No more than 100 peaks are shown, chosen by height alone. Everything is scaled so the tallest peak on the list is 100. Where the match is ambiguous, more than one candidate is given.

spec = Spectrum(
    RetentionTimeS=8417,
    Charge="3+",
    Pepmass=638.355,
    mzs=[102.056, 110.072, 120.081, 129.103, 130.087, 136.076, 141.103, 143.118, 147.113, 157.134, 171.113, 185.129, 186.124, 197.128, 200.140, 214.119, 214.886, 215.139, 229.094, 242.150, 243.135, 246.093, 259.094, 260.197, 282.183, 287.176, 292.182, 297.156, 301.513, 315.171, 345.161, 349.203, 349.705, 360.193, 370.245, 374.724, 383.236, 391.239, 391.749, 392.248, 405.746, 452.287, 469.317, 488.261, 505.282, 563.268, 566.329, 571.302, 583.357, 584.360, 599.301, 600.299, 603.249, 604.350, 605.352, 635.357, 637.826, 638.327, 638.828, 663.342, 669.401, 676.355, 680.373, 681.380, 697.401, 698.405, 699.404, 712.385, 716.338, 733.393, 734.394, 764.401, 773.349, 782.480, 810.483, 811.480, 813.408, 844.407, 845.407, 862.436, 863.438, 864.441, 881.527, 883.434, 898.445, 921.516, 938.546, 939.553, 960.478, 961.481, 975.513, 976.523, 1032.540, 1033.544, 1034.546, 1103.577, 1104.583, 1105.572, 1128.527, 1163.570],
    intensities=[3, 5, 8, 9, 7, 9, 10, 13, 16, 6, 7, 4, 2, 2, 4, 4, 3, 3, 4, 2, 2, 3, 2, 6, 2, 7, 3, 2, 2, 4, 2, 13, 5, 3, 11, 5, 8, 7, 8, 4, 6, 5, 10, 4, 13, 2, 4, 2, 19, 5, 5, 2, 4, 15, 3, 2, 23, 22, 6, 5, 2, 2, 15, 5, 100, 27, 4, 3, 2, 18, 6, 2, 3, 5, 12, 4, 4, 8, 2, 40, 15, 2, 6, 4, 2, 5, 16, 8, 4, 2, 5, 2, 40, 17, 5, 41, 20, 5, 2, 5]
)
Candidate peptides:
#1 [Carbamidomethyl]-KLAVNNIAGIEEVNMIK, possible
#2 K[Carbamidomethyl]LAVNNIAGIEEVNMIK, possible
Localization is not certain.
Measured neutral mass: 1912.043 Da
Assignments, taking the likeliest candidate: 102.056 is E immonium, 129.103 is y1-H2O, 130.087 is y1-NH3, 141.103 is b2-H2O++, 143.118 is int AV-CO, 147.113 is y1, 157.134 is int LA-CO, 171.113 is int AV, 185.129 is int LA, 186.124 is b1, 214.119 is int VN, 215.139 is int IE-CO, 229.094 is int NN, 242.150 is int IAG, 243.135 is int IE, 246.093 is int NM, 259.094 is int EE, 260.197 is y2, 282.183 is b2-NH3, 292.182 is b5++, 345.161 is int VNM, 349.203 is b6++, 349.705 is b6++ isotope, 370.245 is b3, 391.239 is y3, 405.746 is b7++, 452.287 is b4-NH3, 469.317 is b4, 488.261 is y8++, 505.282 is y4, 566.329 is b5-NH3, 583.357 is b5, 584.360 is b5 isotope, 604.350 is y5, 605.352 is y5 isotope, 669.401 is a6, 680.373 is b6-NH3, 681.380 is b6-NH3 isotope, 697.401 is b6, 698.405 is b6 isotope, 699.404 is b6 2nd isotope, 733.393 is y6, 734.394 is y6 isotope, 810.483 is b7, 811.480 is b7 isotope, 862.436 is y7, 863.438 is y7 isotope, 864.441 is y7 2nd isotope, 881.527 is b8, 921.516 is b9-NH3, 938.546 is b9, 939.553 is b9 isotope, 975.513 is y8, 976.523 is y8 isotope, 1032.540 is y9, 1033.544 is y9 isotope, 1034.546 is y9 2nd isotope, 1103.577 is y10, 1104.583 is y10 isotope

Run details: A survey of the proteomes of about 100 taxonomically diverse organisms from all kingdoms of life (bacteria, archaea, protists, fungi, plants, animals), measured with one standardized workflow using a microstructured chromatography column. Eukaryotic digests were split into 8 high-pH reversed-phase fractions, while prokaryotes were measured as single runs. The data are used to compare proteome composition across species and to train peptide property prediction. Proteins were subjected to digestion with trypsin. Instrument = Q Exactive; fragmentation = HCD.